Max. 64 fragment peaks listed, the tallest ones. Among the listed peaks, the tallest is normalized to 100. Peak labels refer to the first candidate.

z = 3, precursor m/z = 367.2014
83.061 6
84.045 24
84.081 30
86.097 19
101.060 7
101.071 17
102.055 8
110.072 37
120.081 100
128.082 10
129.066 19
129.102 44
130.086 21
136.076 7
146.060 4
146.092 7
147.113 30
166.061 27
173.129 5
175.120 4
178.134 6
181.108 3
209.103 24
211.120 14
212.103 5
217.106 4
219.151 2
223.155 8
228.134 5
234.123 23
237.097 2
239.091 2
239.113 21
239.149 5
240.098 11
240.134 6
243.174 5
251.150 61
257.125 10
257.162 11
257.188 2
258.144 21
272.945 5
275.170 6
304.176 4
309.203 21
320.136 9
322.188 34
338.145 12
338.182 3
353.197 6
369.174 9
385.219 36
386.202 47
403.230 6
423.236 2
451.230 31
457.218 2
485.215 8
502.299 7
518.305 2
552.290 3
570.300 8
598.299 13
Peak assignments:
m/z 147.113: y1
m/z 275.170: y2
m/z 403.230: y3
m/z 502.299: y4
m/z 251.150: b2
m/z 322.188: b3
m/z 451.230: b4
m/z 598.299: b5
m/z 129.102: y1-H2O
m/z 130.086: y1-NH3
m/z 257.162: y2-H2O
m/z 258.144: y2-NH3
m/z 385.219: y3-H2O
m/z 386.202: y3-NH3
m/z 304.176: b3-H2O
m/z 223.155: a2
m/z 423.236: a4
m/z 570.300: a5
m/z 181.108: HA-CO internal
m/z 209.103: HA internal
m/z 228.134: VQ internal
m/z 257.125: QQ internal
m/z 320.136: HAE-H2O internal
m/z 338.145: HAE internal
m/z 485.215: HAEF internal
m/z 84.045: immonium E-H2O
m/z 84.081: immonium K-NH3
m/z 86.097: immonium L/I
m/z 101.071: immonium Q
m/z 102.055: immonium E
m/z 110.072: immonium H
m/z 120.081: immonium F
Likeliest peptide: IHAEFVQQK
Probability correct: 99%
Not ruled out: none in contention
Mods: none; Formula: C50H78N14O14; Precursor error: +0.2 ppm; Matched intensity: 73%; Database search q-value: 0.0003; Protein: E3 ubiquitin-protein ligase TRIM21 (TRIM21, P19474); Taxon: Homo sapiens; Precursor neutral mass: 1098.582 Da

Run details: The sample comes from Homo sapiens. The sample: material: nuclear extract of leukemia cells; treatment: anti-BRD4 pull-down; extract: BRD4 immunopurification, on-bead digest. Proteins were cut into peptides with trypsin. Acquisition details: instrument Q Exactive, fragmentation HCD.